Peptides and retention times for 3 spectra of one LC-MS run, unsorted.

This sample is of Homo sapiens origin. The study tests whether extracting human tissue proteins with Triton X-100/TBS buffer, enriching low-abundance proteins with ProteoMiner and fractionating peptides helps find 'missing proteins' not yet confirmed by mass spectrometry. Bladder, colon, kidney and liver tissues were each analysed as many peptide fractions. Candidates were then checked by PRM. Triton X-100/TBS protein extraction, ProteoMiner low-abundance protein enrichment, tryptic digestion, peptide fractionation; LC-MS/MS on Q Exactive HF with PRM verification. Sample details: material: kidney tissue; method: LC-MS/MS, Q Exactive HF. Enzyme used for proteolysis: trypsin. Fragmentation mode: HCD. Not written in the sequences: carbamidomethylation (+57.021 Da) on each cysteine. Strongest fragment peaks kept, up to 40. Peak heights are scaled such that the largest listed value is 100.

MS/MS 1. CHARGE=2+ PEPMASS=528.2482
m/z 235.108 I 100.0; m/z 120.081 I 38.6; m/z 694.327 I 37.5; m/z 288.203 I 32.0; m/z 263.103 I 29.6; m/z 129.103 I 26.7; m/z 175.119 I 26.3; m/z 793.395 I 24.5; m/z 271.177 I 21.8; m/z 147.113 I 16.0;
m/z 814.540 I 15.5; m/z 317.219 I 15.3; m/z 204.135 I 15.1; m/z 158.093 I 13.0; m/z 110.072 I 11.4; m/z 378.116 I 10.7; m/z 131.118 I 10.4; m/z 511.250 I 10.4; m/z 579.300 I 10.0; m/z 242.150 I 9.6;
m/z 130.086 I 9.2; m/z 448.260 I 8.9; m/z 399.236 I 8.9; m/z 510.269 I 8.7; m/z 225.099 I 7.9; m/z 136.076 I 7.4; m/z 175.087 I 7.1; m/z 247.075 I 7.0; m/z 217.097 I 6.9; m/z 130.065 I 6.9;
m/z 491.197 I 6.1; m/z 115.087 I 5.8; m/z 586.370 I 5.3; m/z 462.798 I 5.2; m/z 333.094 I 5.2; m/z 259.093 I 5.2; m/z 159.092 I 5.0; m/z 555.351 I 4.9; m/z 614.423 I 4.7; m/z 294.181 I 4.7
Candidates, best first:
- DFVN(+0.98)MMLGK | 99%
Assigned peaks: 147.113 = y1 | 204.135 = y2 | 317.219 = y3 | 448.260 = y4 | 579.300 = y5 | 694.327 = y6 | 793.395 = y7 | 263.103 = b2 | 129.103 = y1-H2O | 130.086 = y1-NH3 | 235.108 = a2 | 247.075 = int(N(+0.98)M) | 378.116 = int(N(+0.98)MM) | 491.197 = int(N(+0.98)MML) | 120.081 = imm(F)
Recorded at 64.2 min

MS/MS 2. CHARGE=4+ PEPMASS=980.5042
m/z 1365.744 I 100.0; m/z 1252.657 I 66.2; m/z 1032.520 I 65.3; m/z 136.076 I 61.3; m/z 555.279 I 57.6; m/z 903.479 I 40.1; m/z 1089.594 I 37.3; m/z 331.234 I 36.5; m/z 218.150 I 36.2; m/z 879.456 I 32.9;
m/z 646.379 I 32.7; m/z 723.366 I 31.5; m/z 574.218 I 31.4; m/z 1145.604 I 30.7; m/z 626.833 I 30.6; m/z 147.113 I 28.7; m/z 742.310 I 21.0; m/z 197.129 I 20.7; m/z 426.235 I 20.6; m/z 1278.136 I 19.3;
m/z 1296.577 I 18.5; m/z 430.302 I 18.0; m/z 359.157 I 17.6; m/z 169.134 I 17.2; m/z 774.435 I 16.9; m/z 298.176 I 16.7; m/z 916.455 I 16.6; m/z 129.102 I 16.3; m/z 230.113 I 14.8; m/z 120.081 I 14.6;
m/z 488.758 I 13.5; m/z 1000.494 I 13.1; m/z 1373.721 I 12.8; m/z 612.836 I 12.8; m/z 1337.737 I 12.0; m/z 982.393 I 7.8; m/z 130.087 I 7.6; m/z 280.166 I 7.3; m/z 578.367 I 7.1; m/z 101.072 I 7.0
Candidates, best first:
- LTLLHN(+0.98)GEPLYIPVTQEPAPMTEDLLEEQSEVLAK | 99%
Assigned peaks: 147.113 = y1 | 218.150 = y2 | 331.234 = y3 | 430.302 = y4 | 646.379 = y6 | 774.435 = y7 | 903.479 = y8 | 1032.520 = y9 | 1145.604 = y10 | 1373.721 = y12 | 916.455 = y16^2 | 1000.494 = y18^2 | 578.367 = b5 | 879.456 = b8 | 488.758 = b9^2 | 1089.594 = b10 | 1252.657 = b11 | 626.833 = b11^2 | 1365.744 = b12 | 129.102 = y1-H2O | 130.087 = y1-NH3 | 197.129 = b2-H2O | 230.113 = int(TQ) | 280.166 = int(PVT-H2O) | 298.176 = int(PVT) | 359.157 = int(TQE) | 426.235 = int(PVTQ) | 555.279 = int(PVTQE) | 574.218 = int(PMTED) | 101.072 = imm(Q) | 136.076 = imm(Y)
Recorded at 100.4 min

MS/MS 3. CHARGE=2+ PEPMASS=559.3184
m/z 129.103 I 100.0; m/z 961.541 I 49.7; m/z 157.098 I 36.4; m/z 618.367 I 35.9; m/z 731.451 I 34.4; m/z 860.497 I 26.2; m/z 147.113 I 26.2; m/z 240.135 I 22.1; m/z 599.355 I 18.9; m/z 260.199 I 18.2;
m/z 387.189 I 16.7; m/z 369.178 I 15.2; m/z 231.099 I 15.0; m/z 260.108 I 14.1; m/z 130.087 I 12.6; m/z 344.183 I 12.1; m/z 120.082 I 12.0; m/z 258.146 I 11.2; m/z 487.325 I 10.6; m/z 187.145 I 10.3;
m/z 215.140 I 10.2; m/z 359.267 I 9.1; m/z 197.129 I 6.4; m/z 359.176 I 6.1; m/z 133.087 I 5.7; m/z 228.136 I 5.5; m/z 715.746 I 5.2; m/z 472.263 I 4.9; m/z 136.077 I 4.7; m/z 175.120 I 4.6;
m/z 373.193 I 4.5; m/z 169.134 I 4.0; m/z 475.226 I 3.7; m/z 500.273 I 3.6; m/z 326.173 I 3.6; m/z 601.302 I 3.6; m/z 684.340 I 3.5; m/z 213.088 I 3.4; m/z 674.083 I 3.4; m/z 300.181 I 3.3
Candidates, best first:
- (+43.01)-ITELMQVLK | 99%
Assigned peaks: 147.113 = y1 | 260.199 = y2 | 359.267 = y3 | 487.325 = y4 | 618.367 = y5 | 731.451 = y6 | 860.497 = y7 | 961.541 = y8 | 157.098 = b1 | 258.146 = b2 | 387.189 = b3 | 500.273 = b4 | 130.087 = y1-NH3 | 240.135 = b2-H2O | 369.178 = b3-H2O | 129.103 = a1 | 213.088 = int(TE-H2O) | 228.136 = int(QV) | 231.099 = int(TE) | 260.108 = int(MQ) | 326.173 = int(TEL-H2O) | 344.183 = int(TEL) | 359.176 = int(MQV) | 373.193 = int(LMQ) | 472.263 = int(LMQV) | 475.226 = int(TELM)
Recorded at 107.1 min